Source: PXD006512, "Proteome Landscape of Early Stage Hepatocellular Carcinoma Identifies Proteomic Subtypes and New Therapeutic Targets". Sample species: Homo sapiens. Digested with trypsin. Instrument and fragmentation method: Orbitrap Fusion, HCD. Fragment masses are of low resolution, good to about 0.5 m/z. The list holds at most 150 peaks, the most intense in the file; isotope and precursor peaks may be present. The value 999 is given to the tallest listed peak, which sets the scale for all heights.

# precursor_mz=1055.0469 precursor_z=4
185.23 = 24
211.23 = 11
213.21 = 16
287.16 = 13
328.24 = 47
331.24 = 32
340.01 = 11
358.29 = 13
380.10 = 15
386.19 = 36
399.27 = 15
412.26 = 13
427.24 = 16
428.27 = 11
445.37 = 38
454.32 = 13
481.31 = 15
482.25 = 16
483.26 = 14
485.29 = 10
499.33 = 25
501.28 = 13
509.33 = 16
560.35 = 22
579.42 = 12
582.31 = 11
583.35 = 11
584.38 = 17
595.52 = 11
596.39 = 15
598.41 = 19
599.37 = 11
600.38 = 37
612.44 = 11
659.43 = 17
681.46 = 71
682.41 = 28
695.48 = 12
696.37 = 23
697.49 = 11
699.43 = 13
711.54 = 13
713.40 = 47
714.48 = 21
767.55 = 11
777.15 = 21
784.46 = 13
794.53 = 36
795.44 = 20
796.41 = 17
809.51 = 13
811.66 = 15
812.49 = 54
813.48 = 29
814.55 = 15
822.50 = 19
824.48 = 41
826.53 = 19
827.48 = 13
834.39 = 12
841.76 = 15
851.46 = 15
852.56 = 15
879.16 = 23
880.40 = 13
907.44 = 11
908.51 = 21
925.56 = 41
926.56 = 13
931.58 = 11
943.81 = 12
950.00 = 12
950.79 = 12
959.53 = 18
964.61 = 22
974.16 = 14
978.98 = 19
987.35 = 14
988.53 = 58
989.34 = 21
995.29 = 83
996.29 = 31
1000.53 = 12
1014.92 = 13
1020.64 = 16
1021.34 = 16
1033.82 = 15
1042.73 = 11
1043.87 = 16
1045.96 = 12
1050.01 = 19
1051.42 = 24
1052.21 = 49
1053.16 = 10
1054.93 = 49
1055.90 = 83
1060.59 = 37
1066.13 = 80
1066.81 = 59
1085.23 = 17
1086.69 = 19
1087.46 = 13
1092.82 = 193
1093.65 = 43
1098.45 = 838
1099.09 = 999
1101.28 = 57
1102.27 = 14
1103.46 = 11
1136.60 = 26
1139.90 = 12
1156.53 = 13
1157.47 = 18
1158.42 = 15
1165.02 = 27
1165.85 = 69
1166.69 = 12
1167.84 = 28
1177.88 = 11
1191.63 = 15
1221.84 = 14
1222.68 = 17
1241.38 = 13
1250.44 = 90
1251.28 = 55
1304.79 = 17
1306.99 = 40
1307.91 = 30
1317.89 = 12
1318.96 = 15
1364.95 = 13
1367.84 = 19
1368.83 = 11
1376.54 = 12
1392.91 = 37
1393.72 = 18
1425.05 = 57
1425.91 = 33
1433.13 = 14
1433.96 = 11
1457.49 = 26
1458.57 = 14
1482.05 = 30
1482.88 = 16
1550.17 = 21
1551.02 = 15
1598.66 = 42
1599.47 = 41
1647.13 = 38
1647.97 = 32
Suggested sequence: IVDVN[Deamidated]GNVLPPGQEGDIGIQVLPNRPFGLFTHYVDNPSK
Confidence: weak
Could also be: IVDVNGN[Deamidated]VLPPGQEGDIGIQVLPNRPFGLFTHYVDNPSK (weak)
Same sequence; the site is what is uncertain.
From protein: Acyl-coenzyme A synthetase ACSM3, mitochondrial (ACSM3, Q53FZ2) | Taxon: Homo sapiens
Interpreted peaks, assuming the first:
mz,ion
185.23,a(2)
328.24,b(3)
331.24,y(3)
445.37,y(4)
560.35,y(5)
696.37,b(7)-NH3
697.49,b(7)-NH3 iso1
713.40,b(7)
714.48,b(7) iso1
794.53,b(8)-H2O
812.49,b(8)
813.48,b(8) iso1
908.51,b(9)-NH3
925.56,b(9)
926.56,b(9) iso1
995.29,y(17)^2
1060.59,y(9)
1066.13,y(29)^3
1098.45,y(30)^3
1101.28,y(19)^2
1250.44,y(22)^2
1306.99,y(23)^2
1392.91,y(25)^2
1457.49,y(26)^2
1550.17,y(28)^2
1598.66,y(29)^2
1647.13,y(30)^2